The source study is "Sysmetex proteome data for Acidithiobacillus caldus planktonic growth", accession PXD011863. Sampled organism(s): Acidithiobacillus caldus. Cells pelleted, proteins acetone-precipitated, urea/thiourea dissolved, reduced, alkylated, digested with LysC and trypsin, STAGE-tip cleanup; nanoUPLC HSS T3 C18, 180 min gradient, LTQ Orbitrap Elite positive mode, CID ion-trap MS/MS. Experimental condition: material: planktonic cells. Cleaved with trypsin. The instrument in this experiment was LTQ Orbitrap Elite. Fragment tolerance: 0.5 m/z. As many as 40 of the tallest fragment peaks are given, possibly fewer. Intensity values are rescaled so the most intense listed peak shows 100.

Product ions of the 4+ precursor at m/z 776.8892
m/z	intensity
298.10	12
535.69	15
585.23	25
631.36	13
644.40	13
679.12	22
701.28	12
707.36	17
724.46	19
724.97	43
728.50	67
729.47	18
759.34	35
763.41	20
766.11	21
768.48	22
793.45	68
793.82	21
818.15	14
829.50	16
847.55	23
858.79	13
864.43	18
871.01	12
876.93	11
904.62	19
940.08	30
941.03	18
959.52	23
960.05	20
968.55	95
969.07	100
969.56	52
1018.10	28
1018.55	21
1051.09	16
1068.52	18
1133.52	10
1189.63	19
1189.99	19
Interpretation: HDYEDLPAEVGADLMAAVTHQLPVLSGQK
How sure: 0.90
Not ruled out: nothing close
PTMs: none
Calculated mass: 3103.5284 Da
Explained intensity: 43%
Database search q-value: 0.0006
Protein match: phosphoglucomutase (alpha-D-glucose-1,6-bisphosphate-dependent) (BAE27_09945, A0A1E7YLH4)
Protein positions: 416-444
Taxon: Acidithiobacillus caldus
Observed mass: 3103.528 Da
Explained peaks: 631.36 -> y6, 728.50 -> y7, 724.97 -> y14^2, 904.62 -> y17^2, 940.08 -> y18^2, 968.55 -> y19^2, 1018.10 -> y20^2, 679.12 -> y20^3, 535.69 -> b9^2, 585.23 -> b10^2, 763.41 -> b14^2, 864.43 -> b16^2, 1068.52 -> b20^2, 959.52 -> y19-H2O^2, 729.47 -> y7 iso1